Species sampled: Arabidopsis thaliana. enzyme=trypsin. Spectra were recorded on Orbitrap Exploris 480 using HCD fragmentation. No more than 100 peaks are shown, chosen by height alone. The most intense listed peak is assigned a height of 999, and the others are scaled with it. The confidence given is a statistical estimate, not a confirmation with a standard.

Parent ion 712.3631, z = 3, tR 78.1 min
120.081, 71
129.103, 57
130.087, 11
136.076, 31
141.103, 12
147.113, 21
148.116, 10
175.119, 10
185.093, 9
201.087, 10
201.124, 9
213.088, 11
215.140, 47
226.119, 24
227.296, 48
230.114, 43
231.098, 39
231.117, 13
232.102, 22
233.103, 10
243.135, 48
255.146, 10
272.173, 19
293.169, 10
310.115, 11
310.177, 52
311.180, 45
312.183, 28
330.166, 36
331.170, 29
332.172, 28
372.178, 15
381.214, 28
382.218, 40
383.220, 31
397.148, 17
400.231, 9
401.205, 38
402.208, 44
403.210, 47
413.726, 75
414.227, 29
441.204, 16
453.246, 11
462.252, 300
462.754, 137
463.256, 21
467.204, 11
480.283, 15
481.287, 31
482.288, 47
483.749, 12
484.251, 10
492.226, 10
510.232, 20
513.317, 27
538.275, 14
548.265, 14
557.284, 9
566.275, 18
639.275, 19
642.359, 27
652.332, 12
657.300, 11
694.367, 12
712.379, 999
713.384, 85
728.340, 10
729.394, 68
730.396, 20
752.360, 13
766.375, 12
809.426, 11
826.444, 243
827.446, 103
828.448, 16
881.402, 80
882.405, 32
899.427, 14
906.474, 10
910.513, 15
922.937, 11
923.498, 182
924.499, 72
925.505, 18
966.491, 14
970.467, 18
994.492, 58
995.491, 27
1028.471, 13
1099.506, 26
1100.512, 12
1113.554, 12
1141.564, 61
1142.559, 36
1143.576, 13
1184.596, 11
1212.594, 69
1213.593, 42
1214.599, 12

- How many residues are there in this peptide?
  19 residues long.

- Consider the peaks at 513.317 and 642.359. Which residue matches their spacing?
  gap=129.042; residue=glutamate (E); residue mass=129.043

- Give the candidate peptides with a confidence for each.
  IEEISGHDIFAPPSEIQPR
ID confidence: firm, 99%

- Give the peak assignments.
  y8^2: 462.25
y7: 826.44
y8: 923.50
y8^2 13C: 462.75
y7 13C: 827.45
b8: 881.40
y7^2: 413.73
y8 13C: 924.50
imm F: 120.08
b11: 1212.59
y6: 729.39
b10: 1141.56
b9: 994.49
b2: 243.14
a2: 215.14
b11 13C: 1213.59
y3-H2O: 382.22
int. EIS: 330.17
b10 13C: 1142.56
b8 13C: 882.41
y7^2 13C: 414.23
b9 13C: 995.49
y4: 513.32
y5: 642.36
int. QP: 226.12
y8^2 13C2: 463.26
y6 13C: 730.40
y2: 272.17
y8 13C2: 925.51
int. SGHD: 397.15
y7 13C2: 828.45
b8^2: 441.20
b3: 372.18
a9: 966.49
a10: 1113.55
int. PPSEIQ: 652.33
b11 13C2: 1214.60
b7: 766.38
y8-H2O^2: 453.25
a11: 1184.60
int. GHD: 310.12
y8-NH3: 906.47
y2-NH3: 255.15
y1: 175.12
y3: 400.23
int. IS: 201.12
int. PS: 185.09